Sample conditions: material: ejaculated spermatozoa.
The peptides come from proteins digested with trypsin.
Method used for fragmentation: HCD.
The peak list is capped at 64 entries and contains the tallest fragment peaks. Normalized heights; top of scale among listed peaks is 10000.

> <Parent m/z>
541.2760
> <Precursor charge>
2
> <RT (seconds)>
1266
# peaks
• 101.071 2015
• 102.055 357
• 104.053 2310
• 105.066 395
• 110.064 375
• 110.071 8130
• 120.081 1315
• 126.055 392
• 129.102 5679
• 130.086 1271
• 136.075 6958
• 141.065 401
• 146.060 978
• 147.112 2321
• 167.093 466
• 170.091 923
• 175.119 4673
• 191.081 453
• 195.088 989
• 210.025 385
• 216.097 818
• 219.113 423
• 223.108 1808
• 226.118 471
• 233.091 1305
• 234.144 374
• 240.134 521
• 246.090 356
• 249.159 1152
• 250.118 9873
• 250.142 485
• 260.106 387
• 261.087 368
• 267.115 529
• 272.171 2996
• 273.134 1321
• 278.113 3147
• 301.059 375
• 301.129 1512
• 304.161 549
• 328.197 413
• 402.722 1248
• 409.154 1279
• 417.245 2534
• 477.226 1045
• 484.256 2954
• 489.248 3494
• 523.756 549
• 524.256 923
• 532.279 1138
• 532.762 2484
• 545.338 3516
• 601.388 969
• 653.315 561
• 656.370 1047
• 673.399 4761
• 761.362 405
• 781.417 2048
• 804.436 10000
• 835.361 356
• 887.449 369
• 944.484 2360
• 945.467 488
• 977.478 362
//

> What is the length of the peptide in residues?
Peptide length = 8 residues.

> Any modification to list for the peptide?
No, none.

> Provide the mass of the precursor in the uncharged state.
1080.537 Da, obtained as 2 × (m/z − 1.00728).

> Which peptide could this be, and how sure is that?
NYMQKLER
Reliability: very high, 99%

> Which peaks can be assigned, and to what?
y1 175.119
y2 304.161
y3 417.245
y4 545.338
y5 673.399
y6 804.436
y6^2+ 402.722
y7^2+ 484.256
b2 278.113
b3 409.154
y5-NH3 656.370
y5-H2O^2+ 328.197
b2-H2O 260.106
b2-NH3 261.087
b6-NH3 761.362
a2 250.118
p-NH3^2+ 532.762
immonium Q 101.071
immonium E 102.055
immonium M 104.053
immonium Y 136.075

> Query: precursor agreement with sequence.
Theoretical m/z = 541.2766, thus error = -1.1 ppm.

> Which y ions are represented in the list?
y1, y2, y3, y4, y5, y6 and y7.

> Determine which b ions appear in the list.
b2 and b3.